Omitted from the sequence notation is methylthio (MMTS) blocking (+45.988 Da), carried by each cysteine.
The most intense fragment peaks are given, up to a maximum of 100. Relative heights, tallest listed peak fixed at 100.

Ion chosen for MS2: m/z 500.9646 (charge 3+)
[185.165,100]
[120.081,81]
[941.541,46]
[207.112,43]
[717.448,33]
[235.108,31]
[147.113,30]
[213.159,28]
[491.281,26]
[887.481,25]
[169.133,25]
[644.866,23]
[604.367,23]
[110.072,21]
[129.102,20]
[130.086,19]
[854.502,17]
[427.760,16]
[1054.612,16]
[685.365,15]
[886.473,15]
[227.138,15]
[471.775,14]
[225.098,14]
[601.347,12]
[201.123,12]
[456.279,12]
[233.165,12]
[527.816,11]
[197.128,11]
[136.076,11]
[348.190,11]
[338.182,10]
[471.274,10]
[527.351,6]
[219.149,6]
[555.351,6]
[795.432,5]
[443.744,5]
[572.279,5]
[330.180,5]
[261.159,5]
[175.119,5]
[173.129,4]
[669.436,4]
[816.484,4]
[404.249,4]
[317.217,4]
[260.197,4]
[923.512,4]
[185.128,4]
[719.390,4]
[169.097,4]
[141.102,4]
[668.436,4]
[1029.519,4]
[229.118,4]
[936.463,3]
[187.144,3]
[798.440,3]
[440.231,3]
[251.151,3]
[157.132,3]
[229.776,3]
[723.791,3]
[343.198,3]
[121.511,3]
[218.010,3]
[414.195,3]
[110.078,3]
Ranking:
1. VLSFLSHLISSGIK | 99%
Modifications: none
Elemental formula: C70H117N17O19
Theoretical neutral mass: 1499.8712 Da
Error: +0.5 ppm
Bonds covered: 12 of 13
Source protein: Hsp70 nucleotide exchange factor FES1 (FES1, P38260)
Residues: 242-255
Protein's organism: Saccharomyces cerevisiae
Ion assignments:
H immonium: 110.072
F immonium: 120.081
y1-H2O+: 129.102
y1-NH3+: 130.086
y1+: 147.113
internal LS-CO: 173.129
a2+: 185.165
internal LS: 201.123
internal SF-CO: 207.112
b2+: 213.159
internal SH: 225.098
internal FL-CO: 233.165
internal SF: 235.108
internal HL: 251.151
y2+: 260.197
internal FL: 261.159
y3+: 317.217
internal LSF-H2O: 330.180
internal LSH: 338.182
internal LSF: 348.190
y4+: 404.249
y8++: 427.760
y9++: 471.274
y5+: 491.281
y10++: 527.816
y11++: 601.347
y6+: 604.367
y12++: 644.866
y7+: 717.448
y8+: 854.502
y9+: 941.541
y10+: 1054.612

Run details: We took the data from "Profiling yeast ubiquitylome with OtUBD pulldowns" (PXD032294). The sample was obtained from Saccharomyces cerevisiae. Sample details: material: whole cell lysate, affinity pulldown eluate; medium: YPD; time: mid-exponential phase. The enzyme used for digestion was trypsin. The instrument used was Q Exactive.